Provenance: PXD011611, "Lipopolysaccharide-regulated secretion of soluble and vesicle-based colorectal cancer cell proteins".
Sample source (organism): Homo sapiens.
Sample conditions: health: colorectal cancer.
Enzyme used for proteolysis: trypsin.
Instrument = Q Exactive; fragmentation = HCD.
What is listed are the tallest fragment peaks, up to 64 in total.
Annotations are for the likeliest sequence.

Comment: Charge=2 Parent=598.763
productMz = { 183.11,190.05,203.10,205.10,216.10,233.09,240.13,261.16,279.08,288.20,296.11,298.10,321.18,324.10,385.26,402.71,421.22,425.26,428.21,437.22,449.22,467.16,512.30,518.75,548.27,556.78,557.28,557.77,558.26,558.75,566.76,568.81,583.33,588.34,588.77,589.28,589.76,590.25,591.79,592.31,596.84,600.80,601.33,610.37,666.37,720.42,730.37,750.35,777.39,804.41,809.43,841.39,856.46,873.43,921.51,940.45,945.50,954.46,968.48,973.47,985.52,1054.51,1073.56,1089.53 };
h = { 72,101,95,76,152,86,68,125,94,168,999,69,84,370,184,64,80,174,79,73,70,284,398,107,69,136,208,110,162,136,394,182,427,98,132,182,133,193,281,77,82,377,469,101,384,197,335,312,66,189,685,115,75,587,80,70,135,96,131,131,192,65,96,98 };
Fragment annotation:
y2	288.20
a2	296.11
b2	324.10
y3	425.26
y7-H2O 2+	428.21
y7 2+	437.22
b3	467.16
y4	512.30
y8 2+	518.75
parent-CH4SO 2+	566.76
y5	583.33
parent-NH3 2+	590.25
y6-CH4SO	666.37
y6	730.37
y7-CH4SO	809.43
y7	873.43
Ranking:
* C(cam)YE(me)M(ox)ASHLR: 0.90
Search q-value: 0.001 | From protein: Profilin-1 (PFN1, P07737) | Residues: 128-136 | Order not fixed by the main ion series: L8-R9